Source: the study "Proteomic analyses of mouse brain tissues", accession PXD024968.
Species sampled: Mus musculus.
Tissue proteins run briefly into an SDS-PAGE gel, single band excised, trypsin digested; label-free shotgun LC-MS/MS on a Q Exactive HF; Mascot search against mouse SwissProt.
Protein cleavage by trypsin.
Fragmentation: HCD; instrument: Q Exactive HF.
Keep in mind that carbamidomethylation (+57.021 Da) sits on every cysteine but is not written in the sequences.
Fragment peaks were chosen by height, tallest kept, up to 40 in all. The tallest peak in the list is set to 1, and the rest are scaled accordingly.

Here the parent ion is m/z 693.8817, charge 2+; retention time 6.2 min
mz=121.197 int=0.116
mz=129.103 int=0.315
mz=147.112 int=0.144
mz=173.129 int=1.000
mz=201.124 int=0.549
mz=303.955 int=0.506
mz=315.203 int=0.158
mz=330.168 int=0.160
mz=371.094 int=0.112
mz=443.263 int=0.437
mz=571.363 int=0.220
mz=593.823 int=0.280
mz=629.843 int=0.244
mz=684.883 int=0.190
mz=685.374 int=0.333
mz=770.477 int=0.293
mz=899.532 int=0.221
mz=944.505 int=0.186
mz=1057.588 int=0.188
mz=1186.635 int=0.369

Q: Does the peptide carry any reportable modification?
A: No, nothing to report.

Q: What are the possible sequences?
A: TVESAEAKKPAQK
Probability correct: 0.99

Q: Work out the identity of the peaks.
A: 173.129 -> a2, 201.124 -> b2, 443.263 -> y4, 1186.635 -> y11, 685.374 -> prec-NH3++, 129.103 -> y1-H2O, 770.477 -> y7, 593.823 -> y11++, 899.532 -> y8, 571.363 -> y5, 684.883 -> prec-H2O++, 1057.588 -> y10, 944.505 -> b9, 330.168 -> b3, 147.112 -> y1